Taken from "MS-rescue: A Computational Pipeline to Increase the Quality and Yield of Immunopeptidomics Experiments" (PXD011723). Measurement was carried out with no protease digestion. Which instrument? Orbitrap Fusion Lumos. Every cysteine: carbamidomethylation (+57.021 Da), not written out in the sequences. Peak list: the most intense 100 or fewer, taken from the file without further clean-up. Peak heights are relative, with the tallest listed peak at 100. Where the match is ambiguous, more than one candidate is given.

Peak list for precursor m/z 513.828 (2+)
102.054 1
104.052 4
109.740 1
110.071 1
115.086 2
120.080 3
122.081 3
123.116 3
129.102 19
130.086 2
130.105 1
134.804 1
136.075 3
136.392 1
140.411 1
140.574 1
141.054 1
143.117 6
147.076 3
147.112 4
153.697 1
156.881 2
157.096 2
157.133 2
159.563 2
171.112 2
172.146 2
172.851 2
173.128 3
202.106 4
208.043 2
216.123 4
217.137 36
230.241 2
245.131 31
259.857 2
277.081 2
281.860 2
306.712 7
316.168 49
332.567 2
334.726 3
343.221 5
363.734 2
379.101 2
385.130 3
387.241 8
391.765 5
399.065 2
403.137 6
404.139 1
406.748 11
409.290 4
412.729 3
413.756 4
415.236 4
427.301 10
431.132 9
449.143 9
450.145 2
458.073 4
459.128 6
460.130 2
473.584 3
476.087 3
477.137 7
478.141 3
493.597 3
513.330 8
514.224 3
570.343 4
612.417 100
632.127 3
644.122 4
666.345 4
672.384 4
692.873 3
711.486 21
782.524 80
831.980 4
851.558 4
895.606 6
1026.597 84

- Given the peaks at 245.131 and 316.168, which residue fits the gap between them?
  The spacing comes out at 71.037. That corresponds to alanine (A), residue mass 71.037.

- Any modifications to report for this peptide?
  None to report.

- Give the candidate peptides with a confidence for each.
  MLAVPVRLK
Estimated probability: 0.99
Lower-ranked matches: -

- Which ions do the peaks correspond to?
  immonium M = 104.052, y1-18 = 129.102, y1-17 = 130.086, y1-18 isotope = 130.105, int(AV-28) = 143.117, y1 = 147.112, int(AV) = 171.112, a2 = 217.137, b2 = 245.131, y5(2+) = 306.712, b3 = 316.168, a4 = 387.241, y7(2+) = 391.765, b4 = 415.236, y5 = 612.417, y6 = 711.486, y7 = 782.524, y8 = 895.606

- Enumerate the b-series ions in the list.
  b2, b3 and b4.

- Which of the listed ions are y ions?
  y1, y5, y6, y7 and y8.

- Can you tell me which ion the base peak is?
  The peak at m/z 612.417 belongs to y5, i.e. the last 5 residues (PVRLK), charge 1+.